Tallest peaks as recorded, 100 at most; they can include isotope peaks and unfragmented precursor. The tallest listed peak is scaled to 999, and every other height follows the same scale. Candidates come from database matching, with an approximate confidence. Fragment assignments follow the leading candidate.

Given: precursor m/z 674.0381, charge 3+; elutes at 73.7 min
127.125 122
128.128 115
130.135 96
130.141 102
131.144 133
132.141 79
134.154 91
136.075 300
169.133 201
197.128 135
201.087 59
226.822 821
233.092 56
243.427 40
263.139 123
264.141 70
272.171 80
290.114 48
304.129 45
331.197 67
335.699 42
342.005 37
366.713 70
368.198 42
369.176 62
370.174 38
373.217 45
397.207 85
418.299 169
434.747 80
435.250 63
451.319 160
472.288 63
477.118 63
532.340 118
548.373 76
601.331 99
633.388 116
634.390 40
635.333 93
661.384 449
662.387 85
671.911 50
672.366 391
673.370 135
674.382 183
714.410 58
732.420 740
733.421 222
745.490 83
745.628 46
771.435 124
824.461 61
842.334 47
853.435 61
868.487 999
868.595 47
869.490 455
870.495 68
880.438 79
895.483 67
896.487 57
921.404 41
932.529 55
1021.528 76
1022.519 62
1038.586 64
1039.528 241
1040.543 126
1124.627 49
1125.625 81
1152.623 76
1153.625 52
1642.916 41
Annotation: 272.171 [y2]; 373.217 [y3]; 472.288 [y4]; 601.331 [y5]; 672.366 [y6]; 771.435 [y7]; 868.487 [y8]; 434.747 [y8²⁺]; 1038.586 [y10]; 1125.625 [y11]; 418.299 [b1]; 532.340 [b2]; 661.384 [b3]; 732.420 [b4]; 895.483 [b5]; 1039.528 [b7]; 1152.623 [b8]; 714.410 [b4-H2O]; 1021.528 [b7-H2O]; 1022.519 [b7-NH3]; 633.388 [a3]; 1124.627 [a8]; 169.133 [internal-PV-CO]; 197.128 [internal-PV]; 201.087 [internal-EA]; 397.207 [internal-PVAE]; 136.075 [immonium Y]; 127.125 [tag reporter]; 128.128 [tag reporter]; 130.135 [tag reporter]; 130.141 [tag reporter]; 131.144 [tag reporter]; 132.141 [tag reporter]; 134.154 [tag reporter]; 435.250 [y8²⁺ M+1]; 634.390 [a3 M+1]; 662.387 [b3 M+1]; 673.370 [y6 M+1]; 733.421 [b4 M+1]; 869.490 [y8 M+1]; 870.495 [y8 M+2]; 896.487 [b5 M+1]; 1153.625 [b8 M+1]
Suggested sequence: (tmtpro)-LNEAYSGLPVAEVTPR, probability 99%
Modified residues: a TMTpro tag on the N-terminus | Molecular formula: C84[13C]7H147N21[15N]2O28 | Theoretical neutral mass: 2019.0961 Da | Precursor mass error: -1.8 ppm | Backbone bonds with an ion: 14 of 15 | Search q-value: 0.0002

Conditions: The digest was prepared with trypsin. Spectra from Orbitrap Fusion Lumos.